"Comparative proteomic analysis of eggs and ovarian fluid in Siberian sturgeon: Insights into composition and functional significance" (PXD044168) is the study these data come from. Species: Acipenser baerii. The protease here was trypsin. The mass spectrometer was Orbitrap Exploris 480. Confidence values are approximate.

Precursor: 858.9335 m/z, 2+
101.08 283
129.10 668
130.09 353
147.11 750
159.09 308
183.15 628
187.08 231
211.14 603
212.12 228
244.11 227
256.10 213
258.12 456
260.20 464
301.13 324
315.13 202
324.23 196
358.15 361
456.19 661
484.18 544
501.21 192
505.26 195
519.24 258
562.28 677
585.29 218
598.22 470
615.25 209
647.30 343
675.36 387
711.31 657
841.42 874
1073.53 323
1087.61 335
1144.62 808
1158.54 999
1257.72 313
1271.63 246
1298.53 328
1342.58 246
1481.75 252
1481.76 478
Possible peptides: {"DSAGELGGELLLGGVDSK": "90%"}
Modified residues: none
Molecular formula: C72H121N19O29
Theoretical neutral mass: 1715.8578 Da
Mass error: -3.1 ppm
Matched intensity: 24%
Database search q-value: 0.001
Precursor neutral mass: 1715.852 Da
Marked peaks: 147.11 (y1 +K); 505.26 (y5); 562.28 (y6 +G); 675.36 (y7 +L); 1087.61 (y11); 1144.62 (y12 +G); 1257.72 (y13 +L); 130.09 (y1-NH3); 256.10 (b3-H2O)